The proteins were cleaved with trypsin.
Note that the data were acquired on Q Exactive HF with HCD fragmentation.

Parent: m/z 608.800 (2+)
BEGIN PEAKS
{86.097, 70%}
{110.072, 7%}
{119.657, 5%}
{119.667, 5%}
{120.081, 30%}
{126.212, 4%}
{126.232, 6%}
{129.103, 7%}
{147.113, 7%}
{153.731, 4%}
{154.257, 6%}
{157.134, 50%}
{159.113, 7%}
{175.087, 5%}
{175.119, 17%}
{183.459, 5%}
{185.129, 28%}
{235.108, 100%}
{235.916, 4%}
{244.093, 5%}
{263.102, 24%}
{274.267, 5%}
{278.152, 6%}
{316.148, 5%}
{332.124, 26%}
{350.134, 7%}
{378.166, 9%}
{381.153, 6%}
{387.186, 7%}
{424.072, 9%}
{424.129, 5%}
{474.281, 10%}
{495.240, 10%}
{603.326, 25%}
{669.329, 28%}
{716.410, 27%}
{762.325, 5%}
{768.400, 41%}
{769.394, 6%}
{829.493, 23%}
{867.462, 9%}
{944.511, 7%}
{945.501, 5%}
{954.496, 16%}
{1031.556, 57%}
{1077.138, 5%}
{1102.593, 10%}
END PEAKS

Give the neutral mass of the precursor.
1215.585 Da, which is the difference m/z − 1.00728 multiplied by 2.

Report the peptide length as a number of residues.
Residues: 10.

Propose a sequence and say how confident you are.
#1 DFSVVYDLMK - near certain, 99%

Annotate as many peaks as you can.
m/z 86.097: immonium L/I
m/z 120.081: immonium F
m/z 129.103: y1-H2O
m/z 147.113: y1
m/z 235.108: a2
m/z 263.102: b2
m/z 278.152: y2
m/z 332.124: b3-H2O
m/z 350.134: b3
m/z 378.166: int. VYD
m/z 669.329: y5
m/z 768.400: y6
m/z 867.462: y7
m/z 954.496: y8
Further peaks fit a co-eluting peptide: LASDLLEWIR, 2+, precursor 608.34. Ions: y1 175.119, b2 185.129, b4 387.186, y3 474.281, y4 603.326, y5 716.410, y6 829.493, y8 1031.556, y9 1102.593